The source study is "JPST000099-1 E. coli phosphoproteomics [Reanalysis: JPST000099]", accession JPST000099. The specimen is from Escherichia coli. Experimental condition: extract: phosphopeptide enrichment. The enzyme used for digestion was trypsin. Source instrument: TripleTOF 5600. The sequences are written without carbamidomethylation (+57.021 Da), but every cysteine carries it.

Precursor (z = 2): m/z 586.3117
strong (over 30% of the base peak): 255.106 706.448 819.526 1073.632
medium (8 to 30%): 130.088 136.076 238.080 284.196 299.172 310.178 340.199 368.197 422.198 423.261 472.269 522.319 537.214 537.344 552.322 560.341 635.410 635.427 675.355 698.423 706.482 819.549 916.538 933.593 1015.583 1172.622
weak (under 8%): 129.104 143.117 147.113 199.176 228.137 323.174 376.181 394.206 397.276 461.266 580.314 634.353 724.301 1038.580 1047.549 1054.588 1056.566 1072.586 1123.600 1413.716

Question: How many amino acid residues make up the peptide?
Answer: 10 residues.

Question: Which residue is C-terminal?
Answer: Lysine [K].

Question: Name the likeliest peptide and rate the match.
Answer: S[Phospho]ANIALVLYK
Estimated confidence: 0.99
Alternatives: none close

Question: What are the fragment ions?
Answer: 130.09 y1-17 | 136.08 imm Y | 147.11 y1 | 228.14 int. NI | 255.11 b3-98 | 284.20 int. ALV | 299.17 int. ANI | 310.18 y2 | 368.20 b4-98 | 423.26 y3 | 522.32 y4 | 537.21 b5 | 552.32 b6-98 | 635.41 y5 | 706.45 y6 | 819.53 y7 | 916.54 y8-17 | 933.59 y8

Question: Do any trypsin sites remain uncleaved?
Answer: Zero missed sites.

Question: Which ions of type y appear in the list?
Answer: y1, y2, y3, y4, y5, y6, y7 and y8.